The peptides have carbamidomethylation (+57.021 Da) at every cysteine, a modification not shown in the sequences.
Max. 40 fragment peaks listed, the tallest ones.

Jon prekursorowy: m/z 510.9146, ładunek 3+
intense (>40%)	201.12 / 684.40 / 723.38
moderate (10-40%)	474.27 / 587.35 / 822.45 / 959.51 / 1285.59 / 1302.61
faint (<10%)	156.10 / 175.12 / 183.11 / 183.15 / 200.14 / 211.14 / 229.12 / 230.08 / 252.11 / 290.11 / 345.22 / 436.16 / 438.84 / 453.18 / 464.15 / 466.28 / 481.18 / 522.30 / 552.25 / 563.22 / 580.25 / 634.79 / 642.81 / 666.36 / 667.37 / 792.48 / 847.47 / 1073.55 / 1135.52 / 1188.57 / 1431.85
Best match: DINDNHVGGSSFLR
Match probability: 99%
Mods: none | Theoretical neutral mass: 1529.7223 Da | Precursor error: -0.2 ppm | Explained intensity: 53% | Cleavages seen: 9 of 13 | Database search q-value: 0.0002 | Protein match: Uncharacterized protein LOC113059860 isoform X1 (LOC113059860, A0A6P6LI60) | Location: 1507-1520 | Measured neutral mass: 1529.722 Da | Order not fixed by the main ion series: D1-I2, G9-S10, S11-L13
Peaks accounted for: y7 723.38, a2 201.12, y12 1302.61, y8 822.45, y12-NH3 1285.59, y9 959.51, internal NDNH 481.18, y11 1188.57, y1 175.12, y6 666.36, y10 1073.55, b2 229.12, y12-H2O++ 642.81, internal NH 252.11, y4 522.30, internal ND 230.08
Further peaks fit a co-eluting peptide: GDYPLEAVR/2 at m/z 510.26, with y3 345.22, y4 474.27, y5 587.35, y6 684.40, y7 847.47

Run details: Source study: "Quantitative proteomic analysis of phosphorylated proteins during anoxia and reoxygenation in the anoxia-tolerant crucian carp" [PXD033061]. The sample was taken from Carassius carassius. Proteins were digested with trypsin. Spectra from Q Exactive.